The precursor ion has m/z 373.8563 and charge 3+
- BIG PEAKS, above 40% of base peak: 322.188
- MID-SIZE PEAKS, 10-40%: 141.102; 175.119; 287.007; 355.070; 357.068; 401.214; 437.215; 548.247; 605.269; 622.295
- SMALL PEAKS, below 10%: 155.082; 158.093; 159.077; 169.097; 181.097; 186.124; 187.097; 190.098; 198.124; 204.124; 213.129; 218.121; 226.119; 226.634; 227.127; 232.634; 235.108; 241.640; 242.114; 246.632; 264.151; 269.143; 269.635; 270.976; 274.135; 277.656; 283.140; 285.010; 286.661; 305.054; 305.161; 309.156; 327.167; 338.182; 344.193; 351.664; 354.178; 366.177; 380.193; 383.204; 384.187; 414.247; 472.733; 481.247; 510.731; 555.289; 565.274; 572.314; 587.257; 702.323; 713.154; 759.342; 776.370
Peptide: GTK[Carbamidomethyl]GPGQDFR, 50% / [Carbamidomethyl]-GTKGPGQDFR, 40%
Neutral mass: 1118.547 Da
Peak annotations for the leading candidate:
internal GP: 155.082
y1-NH3: 158.093
b2: 159.077
y1: 175.119
b6-H2O++: 269.143
b6-NH3++: 269.635
y4-H2O++: 274.135
y4++: 283.140
y2-NH3: 305.161
y2: 322.188
b3-NH3: 327.167
b3: 344.193
y6-NH3++: 351.664
b4-H2O: 383.204
b4-NH3: 384.187
b4: 401.214
y3: 437.215
y8-NH3++: 472.733
y8++: 481.247
y4-NH3: 548.247
b6: 555.289
y4: 565.274
y5-NH3: 605.269
y5: 622.295
y6-NH3: 702.323
y7-NH3: 759.342
y7: 776.370

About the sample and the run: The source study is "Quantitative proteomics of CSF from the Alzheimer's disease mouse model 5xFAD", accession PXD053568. Organism of origin: Mus musculus. Conditions of this sample: material: cerebrospinal fluid. Protease used: trypsin. Fragment spectra were generated by HCD and measured on Q Exactive HF.